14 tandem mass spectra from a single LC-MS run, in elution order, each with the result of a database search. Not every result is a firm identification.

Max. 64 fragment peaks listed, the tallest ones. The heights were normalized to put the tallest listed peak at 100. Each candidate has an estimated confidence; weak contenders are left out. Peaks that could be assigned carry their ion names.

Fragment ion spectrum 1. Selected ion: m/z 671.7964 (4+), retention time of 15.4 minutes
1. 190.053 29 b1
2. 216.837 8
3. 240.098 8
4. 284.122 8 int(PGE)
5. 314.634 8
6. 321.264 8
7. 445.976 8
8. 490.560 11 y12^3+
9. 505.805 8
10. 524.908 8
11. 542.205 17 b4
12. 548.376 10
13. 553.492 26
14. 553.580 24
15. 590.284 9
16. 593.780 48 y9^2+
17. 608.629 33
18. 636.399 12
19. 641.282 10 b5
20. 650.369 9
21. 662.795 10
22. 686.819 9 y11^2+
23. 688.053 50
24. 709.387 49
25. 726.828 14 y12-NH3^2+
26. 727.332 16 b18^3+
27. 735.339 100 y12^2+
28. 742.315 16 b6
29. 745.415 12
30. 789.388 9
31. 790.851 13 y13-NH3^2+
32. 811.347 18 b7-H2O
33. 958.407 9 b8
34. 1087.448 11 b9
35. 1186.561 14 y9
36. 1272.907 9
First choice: (ac)-M(ox)QSHVTSEEQPGEPHQRYDNEK (confidence 0.90)

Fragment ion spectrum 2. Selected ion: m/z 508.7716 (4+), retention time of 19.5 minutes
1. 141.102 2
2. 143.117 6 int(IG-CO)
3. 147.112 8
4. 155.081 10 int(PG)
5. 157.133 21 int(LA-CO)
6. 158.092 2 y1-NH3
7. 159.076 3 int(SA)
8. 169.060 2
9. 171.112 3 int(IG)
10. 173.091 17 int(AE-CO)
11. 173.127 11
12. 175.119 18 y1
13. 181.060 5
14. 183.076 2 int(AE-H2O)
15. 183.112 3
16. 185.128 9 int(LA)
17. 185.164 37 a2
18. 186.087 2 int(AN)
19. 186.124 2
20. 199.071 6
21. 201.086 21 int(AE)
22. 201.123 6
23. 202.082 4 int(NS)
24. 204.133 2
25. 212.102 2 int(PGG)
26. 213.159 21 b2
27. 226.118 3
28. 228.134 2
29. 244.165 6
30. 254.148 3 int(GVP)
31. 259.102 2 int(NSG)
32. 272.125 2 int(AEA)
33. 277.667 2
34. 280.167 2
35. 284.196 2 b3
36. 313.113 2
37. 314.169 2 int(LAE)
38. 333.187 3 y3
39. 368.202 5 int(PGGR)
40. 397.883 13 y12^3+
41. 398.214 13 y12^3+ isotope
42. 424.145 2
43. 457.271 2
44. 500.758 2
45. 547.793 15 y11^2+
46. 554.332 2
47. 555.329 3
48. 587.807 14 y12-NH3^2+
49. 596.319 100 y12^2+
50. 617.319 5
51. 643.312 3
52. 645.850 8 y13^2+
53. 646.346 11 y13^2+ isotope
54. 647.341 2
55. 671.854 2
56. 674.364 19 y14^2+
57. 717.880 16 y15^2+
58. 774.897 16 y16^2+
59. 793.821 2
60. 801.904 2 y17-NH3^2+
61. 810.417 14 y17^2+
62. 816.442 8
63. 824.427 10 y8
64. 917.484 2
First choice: VLAEANSGVPGGRPIGSHSAR (confidence 0.99)

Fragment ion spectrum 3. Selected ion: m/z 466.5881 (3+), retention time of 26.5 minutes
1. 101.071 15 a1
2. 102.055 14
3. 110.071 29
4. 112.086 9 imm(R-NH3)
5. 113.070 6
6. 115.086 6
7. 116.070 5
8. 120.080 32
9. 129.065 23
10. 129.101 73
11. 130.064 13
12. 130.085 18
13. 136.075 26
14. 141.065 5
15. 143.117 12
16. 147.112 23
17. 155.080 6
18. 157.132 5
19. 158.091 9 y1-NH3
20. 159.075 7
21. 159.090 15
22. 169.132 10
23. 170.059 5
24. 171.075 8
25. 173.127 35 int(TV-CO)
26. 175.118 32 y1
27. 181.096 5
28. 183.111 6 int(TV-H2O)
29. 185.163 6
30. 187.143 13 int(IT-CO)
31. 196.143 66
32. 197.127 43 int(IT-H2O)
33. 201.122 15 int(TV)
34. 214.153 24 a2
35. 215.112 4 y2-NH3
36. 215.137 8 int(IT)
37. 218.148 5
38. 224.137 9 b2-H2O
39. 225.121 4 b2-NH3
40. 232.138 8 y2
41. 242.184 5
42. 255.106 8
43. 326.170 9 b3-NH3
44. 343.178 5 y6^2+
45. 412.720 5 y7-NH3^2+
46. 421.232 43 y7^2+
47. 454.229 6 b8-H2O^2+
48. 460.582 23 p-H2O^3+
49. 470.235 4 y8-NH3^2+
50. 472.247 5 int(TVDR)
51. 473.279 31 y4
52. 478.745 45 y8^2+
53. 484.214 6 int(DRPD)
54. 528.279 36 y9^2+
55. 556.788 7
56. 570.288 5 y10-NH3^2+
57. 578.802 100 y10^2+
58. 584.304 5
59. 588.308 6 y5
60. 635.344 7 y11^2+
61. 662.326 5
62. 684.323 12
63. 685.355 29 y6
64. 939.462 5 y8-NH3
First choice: QITVDRPDLQGR (confidence 0.99)

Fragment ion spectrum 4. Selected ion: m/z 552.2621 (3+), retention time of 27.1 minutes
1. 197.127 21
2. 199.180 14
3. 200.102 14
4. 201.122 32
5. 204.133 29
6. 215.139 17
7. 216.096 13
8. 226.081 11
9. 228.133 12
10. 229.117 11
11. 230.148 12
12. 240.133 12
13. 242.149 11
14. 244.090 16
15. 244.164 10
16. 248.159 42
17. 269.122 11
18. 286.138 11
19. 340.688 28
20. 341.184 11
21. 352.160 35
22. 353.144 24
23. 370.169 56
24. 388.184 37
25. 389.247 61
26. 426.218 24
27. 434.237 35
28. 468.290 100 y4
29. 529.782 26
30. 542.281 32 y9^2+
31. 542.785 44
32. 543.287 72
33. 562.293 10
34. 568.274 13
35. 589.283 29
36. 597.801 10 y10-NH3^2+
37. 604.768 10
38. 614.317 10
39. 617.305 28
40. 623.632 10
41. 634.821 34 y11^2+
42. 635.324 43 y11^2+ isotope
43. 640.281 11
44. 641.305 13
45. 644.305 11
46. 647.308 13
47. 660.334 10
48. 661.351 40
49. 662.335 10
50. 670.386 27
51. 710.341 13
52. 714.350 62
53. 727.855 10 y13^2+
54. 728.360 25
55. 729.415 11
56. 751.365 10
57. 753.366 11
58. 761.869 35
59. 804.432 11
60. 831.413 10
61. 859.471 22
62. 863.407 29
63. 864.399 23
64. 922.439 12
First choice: EAGEGQGDEWKPPVR (confidence 0.90)

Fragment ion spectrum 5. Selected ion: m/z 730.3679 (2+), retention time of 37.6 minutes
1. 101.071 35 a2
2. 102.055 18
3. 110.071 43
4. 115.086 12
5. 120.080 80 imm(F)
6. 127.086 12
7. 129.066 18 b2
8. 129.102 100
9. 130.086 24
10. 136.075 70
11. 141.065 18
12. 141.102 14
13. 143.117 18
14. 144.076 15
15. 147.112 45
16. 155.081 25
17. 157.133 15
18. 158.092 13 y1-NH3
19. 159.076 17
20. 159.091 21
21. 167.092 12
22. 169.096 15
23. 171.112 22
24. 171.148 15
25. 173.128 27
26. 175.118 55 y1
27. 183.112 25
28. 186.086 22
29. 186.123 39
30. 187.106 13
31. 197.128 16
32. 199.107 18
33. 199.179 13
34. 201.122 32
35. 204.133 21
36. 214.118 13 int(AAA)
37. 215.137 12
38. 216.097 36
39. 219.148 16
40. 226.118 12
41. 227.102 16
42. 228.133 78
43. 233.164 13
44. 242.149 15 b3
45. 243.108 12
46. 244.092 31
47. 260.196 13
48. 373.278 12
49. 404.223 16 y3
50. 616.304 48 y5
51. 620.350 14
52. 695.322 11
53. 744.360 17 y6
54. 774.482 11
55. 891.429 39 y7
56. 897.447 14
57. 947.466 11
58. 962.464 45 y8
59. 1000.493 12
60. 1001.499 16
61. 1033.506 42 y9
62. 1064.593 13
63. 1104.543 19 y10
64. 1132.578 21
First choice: GALNAAAFQPDQTR (confidence 0.99)

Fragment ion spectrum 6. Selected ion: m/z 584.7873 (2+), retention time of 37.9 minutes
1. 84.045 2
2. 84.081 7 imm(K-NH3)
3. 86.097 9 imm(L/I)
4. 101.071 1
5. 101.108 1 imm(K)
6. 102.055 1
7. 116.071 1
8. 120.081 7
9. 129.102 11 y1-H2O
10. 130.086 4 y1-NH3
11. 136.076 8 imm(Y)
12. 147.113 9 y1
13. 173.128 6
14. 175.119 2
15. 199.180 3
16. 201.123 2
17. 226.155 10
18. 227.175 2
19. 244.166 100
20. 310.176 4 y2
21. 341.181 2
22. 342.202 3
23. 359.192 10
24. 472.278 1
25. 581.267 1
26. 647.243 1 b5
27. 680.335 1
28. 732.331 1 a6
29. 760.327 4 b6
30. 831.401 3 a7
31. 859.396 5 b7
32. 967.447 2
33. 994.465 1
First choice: (ac)-MDRDSLVYK (confidence 0.99)

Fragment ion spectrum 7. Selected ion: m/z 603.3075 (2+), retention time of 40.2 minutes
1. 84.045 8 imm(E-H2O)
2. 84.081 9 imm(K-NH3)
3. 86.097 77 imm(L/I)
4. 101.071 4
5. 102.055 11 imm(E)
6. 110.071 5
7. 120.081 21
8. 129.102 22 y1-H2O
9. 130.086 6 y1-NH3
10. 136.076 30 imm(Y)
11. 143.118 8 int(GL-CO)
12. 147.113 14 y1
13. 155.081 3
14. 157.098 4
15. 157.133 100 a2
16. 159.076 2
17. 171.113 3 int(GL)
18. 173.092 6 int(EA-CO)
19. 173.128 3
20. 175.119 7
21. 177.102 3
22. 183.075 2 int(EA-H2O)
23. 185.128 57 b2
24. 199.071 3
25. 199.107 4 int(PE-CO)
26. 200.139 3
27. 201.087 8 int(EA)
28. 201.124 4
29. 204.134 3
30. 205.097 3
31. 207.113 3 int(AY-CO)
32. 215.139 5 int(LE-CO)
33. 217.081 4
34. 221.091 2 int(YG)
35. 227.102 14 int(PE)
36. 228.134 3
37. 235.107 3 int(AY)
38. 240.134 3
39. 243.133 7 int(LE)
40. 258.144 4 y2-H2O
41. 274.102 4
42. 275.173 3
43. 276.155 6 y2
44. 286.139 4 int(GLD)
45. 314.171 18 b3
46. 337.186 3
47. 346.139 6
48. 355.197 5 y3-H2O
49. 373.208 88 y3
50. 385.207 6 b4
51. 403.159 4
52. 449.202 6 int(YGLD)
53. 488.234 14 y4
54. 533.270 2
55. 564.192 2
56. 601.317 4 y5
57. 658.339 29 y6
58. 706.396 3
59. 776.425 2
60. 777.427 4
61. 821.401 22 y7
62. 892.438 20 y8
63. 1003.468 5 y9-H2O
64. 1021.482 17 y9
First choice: ALEAYGLDPEK (confidence 0.99)

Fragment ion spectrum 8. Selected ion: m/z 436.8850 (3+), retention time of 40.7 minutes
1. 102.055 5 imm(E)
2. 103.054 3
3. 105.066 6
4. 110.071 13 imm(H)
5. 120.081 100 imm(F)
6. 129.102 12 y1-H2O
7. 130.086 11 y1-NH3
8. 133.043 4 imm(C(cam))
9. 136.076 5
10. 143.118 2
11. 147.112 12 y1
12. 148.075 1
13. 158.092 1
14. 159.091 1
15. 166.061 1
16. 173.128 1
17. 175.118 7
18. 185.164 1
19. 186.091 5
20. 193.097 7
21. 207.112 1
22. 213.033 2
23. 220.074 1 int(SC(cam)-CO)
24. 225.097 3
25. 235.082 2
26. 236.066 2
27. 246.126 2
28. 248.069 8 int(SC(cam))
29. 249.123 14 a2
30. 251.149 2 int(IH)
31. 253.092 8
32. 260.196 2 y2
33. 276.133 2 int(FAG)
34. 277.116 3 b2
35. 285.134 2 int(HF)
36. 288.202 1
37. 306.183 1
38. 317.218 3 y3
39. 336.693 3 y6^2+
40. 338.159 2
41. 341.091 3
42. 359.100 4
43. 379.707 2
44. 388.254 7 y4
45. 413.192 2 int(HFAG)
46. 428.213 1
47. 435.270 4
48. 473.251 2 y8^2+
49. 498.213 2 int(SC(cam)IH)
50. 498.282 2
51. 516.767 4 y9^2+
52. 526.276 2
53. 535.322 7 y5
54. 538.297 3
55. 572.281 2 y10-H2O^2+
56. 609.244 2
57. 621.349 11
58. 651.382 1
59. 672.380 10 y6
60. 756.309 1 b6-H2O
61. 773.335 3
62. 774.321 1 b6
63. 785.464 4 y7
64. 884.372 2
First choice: FESC(cam)IHFAGLK (confidence 0.99)

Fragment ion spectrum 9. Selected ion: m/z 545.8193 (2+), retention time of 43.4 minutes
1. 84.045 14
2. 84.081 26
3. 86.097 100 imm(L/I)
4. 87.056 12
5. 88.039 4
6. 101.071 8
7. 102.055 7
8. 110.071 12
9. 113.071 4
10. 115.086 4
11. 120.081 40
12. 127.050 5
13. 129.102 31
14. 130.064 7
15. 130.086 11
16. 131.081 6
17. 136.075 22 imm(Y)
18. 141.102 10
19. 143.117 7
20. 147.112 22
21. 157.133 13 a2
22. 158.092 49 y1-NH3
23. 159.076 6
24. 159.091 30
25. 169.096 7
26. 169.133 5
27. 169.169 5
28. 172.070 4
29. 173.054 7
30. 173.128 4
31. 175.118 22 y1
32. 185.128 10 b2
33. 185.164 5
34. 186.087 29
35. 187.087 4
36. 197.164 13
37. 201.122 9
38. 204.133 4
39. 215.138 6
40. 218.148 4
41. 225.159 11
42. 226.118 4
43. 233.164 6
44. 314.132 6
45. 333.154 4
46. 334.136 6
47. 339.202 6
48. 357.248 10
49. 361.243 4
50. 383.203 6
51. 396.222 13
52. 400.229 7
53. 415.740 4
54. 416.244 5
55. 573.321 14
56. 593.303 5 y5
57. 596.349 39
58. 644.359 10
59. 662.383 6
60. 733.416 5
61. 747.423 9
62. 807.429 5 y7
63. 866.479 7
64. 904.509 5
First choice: ALVTLSAYPR (confidence 0.50)

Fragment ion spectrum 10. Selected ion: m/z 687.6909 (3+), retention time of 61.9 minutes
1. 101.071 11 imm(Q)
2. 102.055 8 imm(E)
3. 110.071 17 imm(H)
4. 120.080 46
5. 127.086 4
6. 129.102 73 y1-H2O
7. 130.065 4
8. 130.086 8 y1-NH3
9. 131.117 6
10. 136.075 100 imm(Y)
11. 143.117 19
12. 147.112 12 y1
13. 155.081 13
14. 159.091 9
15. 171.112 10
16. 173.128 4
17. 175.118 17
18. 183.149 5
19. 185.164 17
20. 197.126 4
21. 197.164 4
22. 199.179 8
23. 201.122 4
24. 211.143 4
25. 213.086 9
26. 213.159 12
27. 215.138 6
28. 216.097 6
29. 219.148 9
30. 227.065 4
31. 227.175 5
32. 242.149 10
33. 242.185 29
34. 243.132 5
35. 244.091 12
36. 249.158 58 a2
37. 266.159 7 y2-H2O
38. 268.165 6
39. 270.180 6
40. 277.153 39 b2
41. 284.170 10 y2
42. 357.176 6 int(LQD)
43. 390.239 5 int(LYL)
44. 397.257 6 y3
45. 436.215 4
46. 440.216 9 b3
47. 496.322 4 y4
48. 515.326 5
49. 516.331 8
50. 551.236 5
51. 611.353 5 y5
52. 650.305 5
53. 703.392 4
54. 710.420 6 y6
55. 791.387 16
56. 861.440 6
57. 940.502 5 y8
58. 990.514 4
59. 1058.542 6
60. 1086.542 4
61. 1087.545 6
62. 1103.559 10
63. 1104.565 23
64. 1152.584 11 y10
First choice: YLYLLQDPDTEVDVLHK (confidence 0.99)

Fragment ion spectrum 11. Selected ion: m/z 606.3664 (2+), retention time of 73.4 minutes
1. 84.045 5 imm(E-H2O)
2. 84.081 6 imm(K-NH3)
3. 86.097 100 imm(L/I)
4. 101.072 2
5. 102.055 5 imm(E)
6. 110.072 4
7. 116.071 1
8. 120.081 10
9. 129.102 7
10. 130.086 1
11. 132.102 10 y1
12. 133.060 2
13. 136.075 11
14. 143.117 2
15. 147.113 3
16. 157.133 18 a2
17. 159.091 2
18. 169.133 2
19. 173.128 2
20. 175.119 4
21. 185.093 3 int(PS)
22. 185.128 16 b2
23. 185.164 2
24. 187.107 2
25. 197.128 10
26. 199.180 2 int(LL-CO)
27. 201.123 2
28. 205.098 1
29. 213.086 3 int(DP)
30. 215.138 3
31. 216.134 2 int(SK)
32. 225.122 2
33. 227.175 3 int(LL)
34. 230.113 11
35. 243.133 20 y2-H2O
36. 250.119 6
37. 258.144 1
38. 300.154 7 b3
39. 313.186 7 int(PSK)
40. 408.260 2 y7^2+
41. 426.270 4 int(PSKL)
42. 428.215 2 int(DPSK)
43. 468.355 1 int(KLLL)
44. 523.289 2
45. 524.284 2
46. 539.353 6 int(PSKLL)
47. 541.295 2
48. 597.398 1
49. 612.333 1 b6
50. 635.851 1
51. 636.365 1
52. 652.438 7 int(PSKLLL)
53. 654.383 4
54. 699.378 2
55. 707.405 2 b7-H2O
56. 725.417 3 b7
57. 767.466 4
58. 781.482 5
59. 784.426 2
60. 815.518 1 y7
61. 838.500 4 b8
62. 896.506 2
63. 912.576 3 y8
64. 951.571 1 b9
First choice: IADPSKLLLEI (confidence 0.99)

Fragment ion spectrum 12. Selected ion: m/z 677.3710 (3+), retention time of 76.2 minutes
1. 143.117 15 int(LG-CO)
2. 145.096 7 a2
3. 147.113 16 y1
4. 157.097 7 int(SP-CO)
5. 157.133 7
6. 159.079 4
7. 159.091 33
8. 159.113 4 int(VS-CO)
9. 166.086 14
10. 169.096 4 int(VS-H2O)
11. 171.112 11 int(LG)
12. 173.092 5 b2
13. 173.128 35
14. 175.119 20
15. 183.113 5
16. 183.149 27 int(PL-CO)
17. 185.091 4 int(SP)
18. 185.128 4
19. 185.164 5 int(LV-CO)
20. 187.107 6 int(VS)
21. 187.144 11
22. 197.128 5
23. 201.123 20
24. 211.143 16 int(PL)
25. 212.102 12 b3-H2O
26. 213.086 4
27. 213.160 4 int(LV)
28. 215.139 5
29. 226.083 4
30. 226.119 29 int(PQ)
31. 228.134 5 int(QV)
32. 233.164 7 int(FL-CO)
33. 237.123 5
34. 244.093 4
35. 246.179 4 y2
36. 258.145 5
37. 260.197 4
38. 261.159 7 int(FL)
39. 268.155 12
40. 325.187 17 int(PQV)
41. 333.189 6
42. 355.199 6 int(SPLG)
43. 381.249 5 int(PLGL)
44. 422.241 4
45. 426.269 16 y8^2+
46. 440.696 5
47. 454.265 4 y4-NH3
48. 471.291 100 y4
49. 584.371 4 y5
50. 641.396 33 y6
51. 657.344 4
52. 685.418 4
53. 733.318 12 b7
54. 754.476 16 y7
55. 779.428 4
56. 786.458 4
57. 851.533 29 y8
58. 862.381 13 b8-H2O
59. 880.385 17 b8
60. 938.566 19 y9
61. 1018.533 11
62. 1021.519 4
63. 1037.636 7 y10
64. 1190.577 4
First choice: TAGM(ox)DLQFLVSPLGLPQVK (confidence 0.99)

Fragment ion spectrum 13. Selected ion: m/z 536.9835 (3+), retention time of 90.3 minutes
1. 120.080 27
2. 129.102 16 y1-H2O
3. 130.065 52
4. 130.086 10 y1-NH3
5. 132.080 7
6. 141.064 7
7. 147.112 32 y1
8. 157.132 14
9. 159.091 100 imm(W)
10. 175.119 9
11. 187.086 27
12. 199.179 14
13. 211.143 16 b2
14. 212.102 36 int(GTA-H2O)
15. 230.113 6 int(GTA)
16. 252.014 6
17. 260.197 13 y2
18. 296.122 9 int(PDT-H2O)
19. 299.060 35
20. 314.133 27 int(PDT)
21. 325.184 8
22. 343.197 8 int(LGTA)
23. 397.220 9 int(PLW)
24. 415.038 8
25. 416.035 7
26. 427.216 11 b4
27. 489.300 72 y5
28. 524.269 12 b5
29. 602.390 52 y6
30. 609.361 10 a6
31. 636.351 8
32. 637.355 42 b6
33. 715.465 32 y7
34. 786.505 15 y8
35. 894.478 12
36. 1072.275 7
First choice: LPDTPLWALLGTALK (confidence 0.99)

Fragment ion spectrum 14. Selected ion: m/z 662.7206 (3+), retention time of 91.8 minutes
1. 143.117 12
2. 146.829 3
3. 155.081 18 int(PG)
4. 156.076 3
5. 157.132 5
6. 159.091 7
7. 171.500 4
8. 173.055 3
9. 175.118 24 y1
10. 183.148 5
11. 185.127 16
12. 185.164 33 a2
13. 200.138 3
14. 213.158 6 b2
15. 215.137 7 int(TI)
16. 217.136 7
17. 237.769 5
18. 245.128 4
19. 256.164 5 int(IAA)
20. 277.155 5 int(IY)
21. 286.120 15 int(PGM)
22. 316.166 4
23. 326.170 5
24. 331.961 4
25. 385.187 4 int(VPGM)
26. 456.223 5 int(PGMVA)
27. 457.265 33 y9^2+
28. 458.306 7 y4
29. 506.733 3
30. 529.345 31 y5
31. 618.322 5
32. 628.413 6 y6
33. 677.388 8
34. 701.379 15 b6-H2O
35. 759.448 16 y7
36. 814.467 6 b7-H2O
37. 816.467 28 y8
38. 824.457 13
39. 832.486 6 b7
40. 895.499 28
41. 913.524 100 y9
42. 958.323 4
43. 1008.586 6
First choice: VIYLETIAAVPGMVAAIVR (confidence 0.99)
Likely co-fragmented peptide: LAMLAFFELLR [z=2] - b2 185.13, b3 316.17, y6 824.46, y7 895.50, y8 1008.59

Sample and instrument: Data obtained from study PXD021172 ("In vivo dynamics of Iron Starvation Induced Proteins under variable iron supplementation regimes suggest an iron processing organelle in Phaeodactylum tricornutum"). Sample organism: Phaeodactylum tricornutum. The sample: material: cells. Proteolysis was carried out with trypsin. MS/MS acquired on Q Exactive Plus.